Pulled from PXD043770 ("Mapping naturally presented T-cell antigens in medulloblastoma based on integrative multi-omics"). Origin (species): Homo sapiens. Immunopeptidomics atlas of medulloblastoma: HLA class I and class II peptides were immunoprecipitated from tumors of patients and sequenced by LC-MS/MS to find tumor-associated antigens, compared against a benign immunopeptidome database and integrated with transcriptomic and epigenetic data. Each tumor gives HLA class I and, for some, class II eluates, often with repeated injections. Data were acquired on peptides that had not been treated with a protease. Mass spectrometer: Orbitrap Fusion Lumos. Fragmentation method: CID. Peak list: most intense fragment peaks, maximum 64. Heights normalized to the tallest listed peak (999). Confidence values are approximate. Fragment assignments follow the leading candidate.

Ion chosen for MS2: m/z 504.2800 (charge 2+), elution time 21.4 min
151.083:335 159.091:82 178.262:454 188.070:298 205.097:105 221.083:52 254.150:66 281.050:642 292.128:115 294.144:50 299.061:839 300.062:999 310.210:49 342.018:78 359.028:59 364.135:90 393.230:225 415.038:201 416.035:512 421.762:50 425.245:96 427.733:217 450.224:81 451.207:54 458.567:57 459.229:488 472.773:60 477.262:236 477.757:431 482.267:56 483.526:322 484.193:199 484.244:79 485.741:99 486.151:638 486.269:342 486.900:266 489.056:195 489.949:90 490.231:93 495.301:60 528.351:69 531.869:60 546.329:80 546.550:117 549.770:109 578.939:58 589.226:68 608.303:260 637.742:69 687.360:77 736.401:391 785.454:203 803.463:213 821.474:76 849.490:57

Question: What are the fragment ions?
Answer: y1+ = 205.097; y2+ = 292.128; y5+ = 608.303; y6+ = 736.401; y7+ = 849.490; y7++ = 425.245; b5+ = 528.351; b8+ = 803.463; b3-H2O+ = 254.150; b8-H2O+ = 785.454; b8-H2O++ = 393.230; immonium W = 159.091

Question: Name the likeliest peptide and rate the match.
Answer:
* GTLKKSTSW (99%)

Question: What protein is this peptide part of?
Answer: Triple functional domain protein (TRIO, O75962), residues 2624 to 2632.

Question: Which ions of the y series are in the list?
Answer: y1, y2, y5, y6 and y7.